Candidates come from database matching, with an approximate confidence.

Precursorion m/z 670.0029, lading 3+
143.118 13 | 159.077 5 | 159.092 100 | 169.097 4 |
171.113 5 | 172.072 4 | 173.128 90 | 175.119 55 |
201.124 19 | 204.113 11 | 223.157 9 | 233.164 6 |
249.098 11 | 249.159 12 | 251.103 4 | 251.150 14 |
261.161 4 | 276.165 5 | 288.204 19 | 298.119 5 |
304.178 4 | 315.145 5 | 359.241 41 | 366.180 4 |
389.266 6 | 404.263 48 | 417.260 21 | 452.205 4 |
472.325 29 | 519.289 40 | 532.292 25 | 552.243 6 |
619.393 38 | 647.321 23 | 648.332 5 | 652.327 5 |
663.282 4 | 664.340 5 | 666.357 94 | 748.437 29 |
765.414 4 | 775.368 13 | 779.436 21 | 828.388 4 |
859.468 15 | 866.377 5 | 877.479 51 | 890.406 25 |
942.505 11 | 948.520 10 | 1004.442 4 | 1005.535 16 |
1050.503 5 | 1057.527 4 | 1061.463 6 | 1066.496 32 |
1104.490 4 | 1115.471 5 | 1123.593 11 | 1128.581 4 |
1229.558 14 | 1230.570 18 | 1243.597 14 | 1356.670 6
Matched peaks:
ion	m/z
y1	175.119
y2	276.165
y3	404.263
y4	519.289
y5	666.357
y6	779.436
y7	942.505
y8	1057.527
y9	1128.581
y10	1243.597
y11	1356.670
b2	201.124
b5	652.327
b6	765.414
b9	1066.496
b10	1229.558
a2	173.128
internal HL-CO	223.157
internal IF-CO	233.164
internal HL	251.150
internal IF	261.161
internal WQ	315.145
internal HLD	366.180
internal WQH	452.205
imm W	159.092
b10 iso1	1230.570
Ranked matches: {"SLWQHLDADYIFDKTR": 0.99}
PTMs: none; Calculated monoisotopic mass: 2006.9850 Da; Mass error: +0.9 ppm; Explained intensity: 56%; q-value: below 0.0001; Measured neutral mass: 2006.987 Da; Order taken from the database: S1-L2, W3-H5
Likely interfering peptide: RFIDDQDNGAEEFLALR/3 at m/z 670.33, with y2 288.204, b2 304.178, y3 359.241, b3 417.260, y4 472.325, b4 532.292, y5 619.393, y6 748.437, b6 775.368, y7 877.479, b7 890.406, y8 948.520, b8 1004.442, y9 1005.535, b9 1061.463

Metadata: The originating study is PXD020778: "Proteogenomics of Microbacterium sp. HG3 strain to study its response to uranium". Species of origin: Microbacterium sp. The sample: strain: HG3. Digestion protease: trypsin. The instrument used was Q Exactive HF.